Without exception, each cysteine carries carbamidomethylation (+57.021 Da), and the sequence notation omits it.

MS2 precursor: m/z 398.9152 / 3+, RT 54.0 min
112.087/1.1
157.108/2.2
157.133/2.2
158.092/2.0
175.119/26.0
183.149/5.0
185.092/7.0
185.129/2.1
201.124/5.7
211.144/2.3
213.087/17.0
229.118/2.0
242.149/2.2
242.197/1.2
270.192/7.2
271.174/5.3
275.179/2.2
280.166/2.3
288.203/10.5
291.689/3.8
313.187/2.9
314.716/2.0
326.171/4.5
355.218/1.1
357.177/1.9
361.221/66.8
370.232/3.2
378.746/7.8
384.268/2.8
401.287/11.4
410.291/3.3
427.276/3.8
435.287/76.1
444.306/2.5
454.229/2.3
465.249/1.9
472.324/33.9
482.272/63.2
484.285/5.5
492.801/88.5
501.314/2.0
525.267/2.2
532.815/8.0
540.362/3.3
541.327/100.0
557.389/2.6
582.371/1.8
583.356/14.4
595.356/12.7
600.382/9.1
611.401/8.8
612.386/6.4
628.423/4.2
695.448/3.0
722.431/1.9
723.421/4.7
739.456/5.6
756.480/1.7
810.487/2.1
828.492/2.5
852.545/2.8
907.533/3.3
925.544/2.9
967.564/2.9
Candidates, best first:
1. LPDLQAILRR (very likely)
Formula: C53H95N17O14 | Cleavages seen: 8 of 9 | Protein match: NCK-interacting protein with SH3 domain (NCKIPSD, Q9NZQ3) | Location: 680-689 | Measured neutral mass: 1193.724 Da | Residues the ladder does not order: L8-R9
Annotated peaks:
| m/z | ion |
|---|---|
| 175.119 | y1 |
| 444.306 | y3 |
| 557.389 | y4 |
| 628.423 | y5 |
| 314.716 | y5²⁺ |
| 756.480 | y6 |
| 378.746 | y6²⁺ |
| 435.287 | y7²⁺ |
| 492.801 | y8²⁺ |
| 541.327 | y9²⁺ |
| 361.221 | y9³⁺ |
| 211.144 | b2 |
| 326.171 | b3 |
| 157.108 | y1-H2O |
| 158.092 | y1-NH3 |
| 427.276 | y3-NH3 |
| 540.362 | y4-NH3 |
| 611.401 | y5-NH3 |
| 739.456 | y6-NH3 |
| 370.232 | y6-NH3²⁺ |
| 852.545 | y7-NH3 |
| 967.564 | y8-NH3 |
| 484.285 | y8-NH3²⁺ |
| 532.815 | y9-NH3²⁺ |
| 183.149 | a2 |
| 157.133 | AI-CO internal |
| 185.092 | PD-CO internal |
| 185.129 | AI internal |
| 201.124 | DL-CO internal |
| 213.087 | PD internal |
| 229.118 | DL internal |
| 242.149 | LQ internal |
| 242.197 | LR-CO internal |
| 270.192 | LR internal |
| 313.187 | LQA internal |
| 357.177 | DLQ internal |
| 454.229 | PDLQ internal |
| 525.267 | PDLQA internal |
| 112.087 | imm. R-NH3 |

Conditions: Species: Homo sapiens. The sample was digested using trypsin. Fragmentation technique: HCD.